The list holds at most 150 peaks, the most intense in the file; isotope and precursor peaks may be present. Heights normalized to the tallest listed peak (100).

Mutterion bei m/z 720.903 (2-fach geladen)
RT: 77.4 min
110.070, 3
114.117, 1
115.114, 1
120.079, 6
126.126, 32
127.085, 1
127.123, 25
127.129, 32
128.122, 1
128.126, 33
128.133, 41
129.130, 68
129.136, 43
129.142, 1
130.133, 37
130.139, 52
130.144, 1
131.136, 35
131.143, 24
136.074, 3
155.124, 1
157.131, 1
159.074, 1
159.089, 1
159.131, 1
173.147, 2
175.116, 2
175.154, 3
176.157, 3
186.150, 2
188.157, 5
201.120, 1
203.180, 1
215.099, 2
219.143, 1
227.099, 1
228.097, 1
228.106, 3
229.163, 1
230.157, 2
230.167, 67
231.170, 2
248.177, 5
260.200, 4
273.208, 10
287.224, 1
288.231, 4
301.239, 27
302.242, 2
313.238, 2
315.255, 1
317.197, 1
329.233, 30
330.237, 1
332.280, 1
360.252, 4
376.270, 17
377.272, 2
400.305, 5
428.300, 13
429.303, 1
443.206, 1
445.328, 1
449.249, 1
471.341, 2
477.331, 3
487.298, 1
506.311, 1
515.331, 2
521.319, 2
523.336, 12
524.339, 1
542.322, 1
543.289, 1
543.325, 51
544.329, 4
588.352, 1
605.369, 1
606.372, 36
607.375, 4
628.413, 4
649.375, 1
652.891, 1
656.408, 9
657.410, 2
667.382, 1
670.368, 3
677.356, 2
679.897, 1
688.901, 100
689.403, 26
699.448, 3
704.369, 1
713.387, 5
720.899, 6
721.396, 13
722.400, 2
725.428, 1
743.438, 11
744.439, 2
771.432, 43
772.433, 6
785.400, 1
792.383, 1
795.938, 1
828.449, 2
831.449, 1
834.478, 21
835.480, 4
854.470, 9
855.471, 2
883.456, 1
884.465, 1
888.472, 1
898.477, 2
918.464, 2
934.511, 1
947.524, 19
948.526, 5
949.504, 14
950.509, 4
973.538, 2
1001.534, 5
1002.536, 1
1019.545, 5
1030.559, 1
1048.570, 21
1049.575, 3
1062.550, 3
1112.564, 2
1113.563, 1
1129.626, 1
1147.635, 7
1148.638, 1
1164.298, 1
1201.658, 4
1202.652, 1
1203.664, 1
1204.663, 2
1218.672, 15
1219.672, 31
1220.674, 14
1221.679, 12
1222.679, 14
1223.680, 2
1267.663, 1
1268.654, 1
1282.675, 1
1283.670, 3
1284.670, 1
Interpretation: [TMT6plex]-VVDLDM[Oxidation]FK[TMT6plex]
Probability correct: 0.99
Modified residues: a TMT 6/10/11-plex tag on the N-terminus, oxidation on M6 and a TMT 6/10/11-plex tag on K8; Chemical formula: C60[13C]8H111N11[15N]2O18S; Intensity explained: 79%; Bonds covered: 7 of 7; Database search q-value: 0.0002; From protein: Prolyl endopeptidase-like (Prepl, Q8C167); Neutral mass: 1439.791 Da; Order not fixed by the main ion series: none
Fragment annotation:
120.079,imm. F
126.126,reporter ion
127.123,reporter ion
127.129,reporter ion
128.122,reporter ion
128.126,reporter ion
128.133,reporter ion
129.130,reporter ion
129.136,reporter ion
129.142,reporter ion
130.133,reporter ion
130.139,reporter ion
130.144,reporter ion
131.136,reporter ion
131.143,reporter ion
230.167,intact tag
231.170,intact tag M+1
301.239,a1
302.242,a1 M+1
329.233,b1
330.237,b1 M+1
376.270,y1
377.272,y1 M+1
400.305,a2
428.300,b2
429.303,b2 M+1
443.206,int VDLD
506.311,y2-NH3
515.331,a3
523.336,y2
524.339,y2 M+1
543.325,b3
544.329,b3 M+1
606.372,y3-CH4SO
607.375,y3-CH4SO M+1
628.413,a4
656.408,b4
657.410,b4 M+1
670.368,y3
688.901,p-CH4SO(2+)
689.403,p-CH4SO(2+) M+1
720.899,p(2+)
721.396,y4-CH4SO
722.400,y4-CH4SO M+1
743.438,a5
744.439,a5 M+1
771.432,b5
772.433,b5 M+1
785.400,y4
834.478,y5-CH4SO
835.480,y5-CH4SO M+1
854.470,b6-CH4SO
855.471,b6-CH4SO M+1
898.477,y5
918.464,b6
949.504,y6-CH4SO
950.509,y6-CH4SO M+1
1001.534,b7-CH4SO
1002.536,b7-CH4SO M+1
1048.570,y7-CH4SO
1049.575,y7-CH4SO M+1
1112.564,y7
1113.563,y7 M+1

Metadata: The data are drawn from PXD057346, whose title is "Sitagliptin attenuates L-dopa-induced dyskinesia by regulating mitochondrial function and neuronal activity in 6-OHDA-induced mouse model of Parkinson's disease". The sample material stems from Mus musculus. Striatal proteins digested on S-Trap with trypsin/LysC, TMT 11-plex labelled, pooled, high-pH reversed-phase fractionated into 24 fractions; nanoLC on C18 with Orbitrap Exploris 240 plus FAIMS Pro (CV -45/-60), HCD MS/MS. Recorded for this sample: run type: fraction series; material: striatum; mixed conditions: vehicle + L-dopa and sitagliptin + L-dopa; fraction: fraction 05. The sample was digested using trypsin. Run on Orbitrap Exploris 240, fragmented with HCD.